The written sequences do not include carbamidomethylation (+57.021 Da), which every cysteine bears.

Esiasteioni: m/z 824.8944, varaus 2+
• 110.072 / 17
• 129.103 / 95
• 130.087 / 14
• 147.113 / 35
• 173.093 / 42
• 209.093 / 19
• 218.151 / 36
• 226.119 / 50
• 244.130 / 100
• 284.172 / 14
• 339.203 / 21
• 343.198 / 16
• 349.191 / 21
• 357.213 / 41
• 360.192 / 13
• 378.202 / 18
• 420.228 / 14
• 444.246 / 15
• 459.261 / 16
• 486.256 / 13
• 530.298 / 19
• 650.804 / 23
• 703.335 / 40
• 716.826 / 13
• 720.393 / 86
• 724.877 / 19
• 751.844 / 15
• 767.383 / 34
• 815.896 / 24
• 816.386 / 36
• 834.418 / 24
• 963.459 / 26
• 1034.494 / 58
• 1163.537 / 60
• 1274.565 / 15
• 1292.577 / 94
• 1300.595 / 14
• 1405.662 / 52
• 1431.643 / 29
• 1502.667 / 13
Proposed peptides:
1) DKIEEAEEREAMAK [0.99]
Mods: none | Formula: C67H113N19O27S | Mass error: -1.9 ppm | Bonds covered: 11 of 13 | Measured neutral mass: 1647.774 Da
Matched peaks:
244.13  b2
129.10  y1-18
1292.58  y11
1163.54  y10
1034.49  y9
1405.66  y12
226.12  b2-18
357.21  b3
703.34  y12^2
816.39  parent-17^2
218.15  y2
147.11  y1
767.38  y13^2
1431.64  b12
963.46  y8
815.90  parent-18^2
834.42  y7
650.80  b11^2
349.19  y3
339.20  b3-18
751.84  b13^2
1274.57  y11-18
420.23  y4
130.09  y1-17
1300.60  b11
1502.67  b13
486.26  b4

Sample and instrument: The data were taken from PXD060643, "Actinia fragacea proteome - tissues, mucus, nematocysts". This sample is of Actinia fragacea origin. Sample conditions: extract: SDT buffer protein extract, trypsin digest. Peptides were produced with trypsin as the protease. The mass spectrometer used was Q Exactive HF, with HCD as the fragmentation method.